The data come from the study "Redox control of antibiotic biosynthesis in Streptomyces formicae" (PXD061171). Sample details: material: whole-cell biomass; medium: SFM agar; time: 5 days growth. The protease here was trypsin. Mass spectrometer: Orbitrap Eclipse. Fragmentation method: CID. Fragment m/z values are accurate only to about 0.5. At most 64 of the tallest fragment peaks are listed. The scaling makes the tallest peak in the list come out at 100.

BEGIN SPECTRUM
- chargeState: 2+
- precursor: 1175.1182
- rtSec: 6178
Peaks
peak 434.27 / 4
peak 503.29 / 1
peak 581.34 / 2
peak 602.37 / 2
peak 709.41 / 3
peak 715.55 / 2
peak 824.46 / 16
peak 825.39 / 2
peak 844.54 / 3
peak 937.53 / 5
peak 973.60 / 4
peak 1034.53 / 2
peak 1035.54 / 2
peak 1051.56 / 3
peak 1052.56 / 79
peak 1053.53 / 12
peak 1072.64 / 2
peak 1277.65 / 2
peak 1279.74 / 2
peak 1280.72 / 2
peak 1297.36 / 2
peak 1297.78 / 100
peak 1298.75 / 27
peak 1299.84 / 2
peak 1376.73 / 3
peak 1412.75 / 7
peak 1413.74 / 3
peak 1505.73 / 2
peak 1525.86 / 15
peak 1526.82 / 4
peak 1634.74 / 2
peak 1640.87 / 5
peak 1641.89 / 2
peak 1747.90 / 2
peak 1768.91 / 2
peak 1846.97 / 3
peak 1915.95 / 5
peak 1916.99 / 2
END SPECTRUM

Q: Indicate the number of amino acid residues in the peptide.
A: It contains 18 residues.

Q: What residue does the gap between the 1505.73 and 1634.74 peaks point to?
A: The gap is 129.01, which matches glutamate (E), residue mass 129.04.

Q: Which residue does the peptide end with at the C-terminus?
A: R, that is, arginine.

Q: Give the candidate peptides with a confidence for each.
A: (+304.21)-EFQDLDPQVEEIVSALGR [0.99]

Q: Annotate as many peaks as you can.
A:
1297.78: y(12)
1052.56: b(6)
1298.75: y(12) 13C
824.46: b(4)
1525.86: y(14)
1053.53: b(6) 13C
1412.75: y(13)
937.53: b(5)
1640.87: y(15)
1526.82: y(14) 13C
973.60: y(9)
434.27: b(1)
1376.73: b(9)
844.54: y(8)
709.41: b(3)
1413.74: y(13) 13C
1846.97: b(13)
1072.64: y(10)
1768.91: y(16)
1505.73: b(10)
1279.74: y(12)-18
1634.74: b(11)
1747.90: b(12)
715.55: y(7)
1277.65: b(8)
581.34: b(2)
1034.53: b(6)-18
1641.89: y(15) 13C
825.39: b(4) 13C
602.37: y(6)
503.29: y(5)